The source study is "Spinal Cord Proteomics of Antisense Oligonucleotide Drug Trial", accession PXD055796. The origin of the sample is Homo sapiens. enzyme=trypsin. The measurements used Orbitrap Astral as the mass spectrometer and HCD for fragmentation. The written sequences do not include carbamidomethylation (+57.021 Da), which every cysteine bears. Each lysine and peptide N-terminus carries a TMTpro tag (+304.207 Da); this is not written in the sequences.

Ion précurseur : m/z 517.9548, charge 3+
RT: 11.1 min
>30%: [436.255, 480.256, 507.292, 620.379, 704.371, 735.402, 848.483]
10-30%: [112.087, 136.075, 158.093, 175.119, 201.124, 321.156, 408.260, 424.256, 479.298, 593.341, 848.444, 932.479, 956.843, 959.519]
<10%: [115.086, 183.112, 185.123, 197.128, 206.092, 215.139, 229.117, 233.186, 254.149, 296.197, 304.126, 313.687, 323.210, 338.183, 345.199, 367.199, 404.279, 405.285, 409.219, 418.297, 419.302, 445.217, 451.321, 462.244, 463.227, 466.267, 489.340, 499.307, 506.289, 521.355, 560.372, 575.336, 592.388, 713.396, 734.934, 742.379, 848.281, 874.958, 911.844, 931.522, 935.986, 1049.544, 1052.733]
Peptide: MALDIE[-18.0106]IAAYR [90%]
Mods: dehydration on E6
Chemical formula: C64[13C]7H115N15[15N]2O19S
Backbone bonds with an ion: 10 of 10
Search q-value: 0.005
Assigned peaks: y1 +R 175.119, y2 +Y 338.183, y3 +A 409.219, y4 +A 480.256, y5 +I 593.341, y6 +E[-18.0106] 704.371, y8 +DI 932.479, b1 +M 436.255, b2 +A 507.292, b3 +L 620.379, b4 +D 735.402, b5 +I 848.483, b6 +E[-18.0106] 959.519, y1-NH3 158.093, y2-NH3 321.156, y4-H2O 462.244, y4-NH3 463.227, a1 408.260, a2 479.298, a6 931.522, internal LD-CO 201.124, internal LD 229.117, internal E[-18.0106]IAA 367.199, immonium R-NH3 112.087, immonium Y 136.075